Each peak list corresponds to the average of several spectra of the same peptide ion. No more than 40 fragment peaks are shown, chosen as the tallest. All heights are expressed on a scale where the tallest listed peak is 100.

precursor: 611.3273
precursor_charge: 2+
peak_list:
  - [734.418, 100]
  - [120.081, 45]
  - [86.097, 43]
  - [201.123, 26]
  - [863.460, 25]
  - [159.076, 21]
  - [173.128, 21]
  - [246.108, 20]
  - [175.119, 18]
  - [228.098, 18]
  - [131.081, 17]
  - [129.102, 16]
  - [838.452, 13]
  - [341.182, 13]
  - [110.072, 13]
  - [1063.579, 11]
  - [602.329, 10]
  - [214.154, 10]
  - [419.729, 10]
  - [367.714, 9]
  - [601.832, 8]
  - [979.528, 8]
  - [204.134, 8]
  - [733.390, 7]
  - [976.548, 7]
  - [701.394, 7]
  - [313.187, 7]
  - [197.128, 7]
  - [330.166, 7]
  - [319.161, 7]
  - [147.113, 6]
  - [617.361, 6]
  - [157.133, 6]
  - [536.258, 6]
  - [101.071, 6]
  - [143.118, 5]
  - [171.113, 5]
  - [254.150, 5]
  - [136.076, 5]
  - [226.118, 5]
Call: SASLEPSYVLR
Certainty: 99%
Alternative assignments: none found
Molecular formula: C54H88N14O18
Share of listed intensity explained: 62%
Cleavages seen: 5 of 10
Protein match: Cysteine desulfurase IscS (iscS, P0A6B7)
Protein positions: 330-340
Organism: Escherichia coli
Annotated peaks:
m/z 175.119: y1
m/z 734.418: y6
m/z 367.714: y6++
m/z 863.460: y7
m/z 976.548: y8
m/z 1063.579: y9
m/z 159.076: b2
m/z 246.108: b3
m/z 228.098: b3-H2O
m/z 341.182: b4-H2O
m/z 131.081: a2
m/z 173.128: SL-CO internal
m/z 201.123: SL internal
m/z 330.166: SLE internal
m/z 86.097: immonium L/I
m/z 136.076: immonium Y

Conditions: Organism(s): Escherichia coli. The data were collected using HCD fragmentation.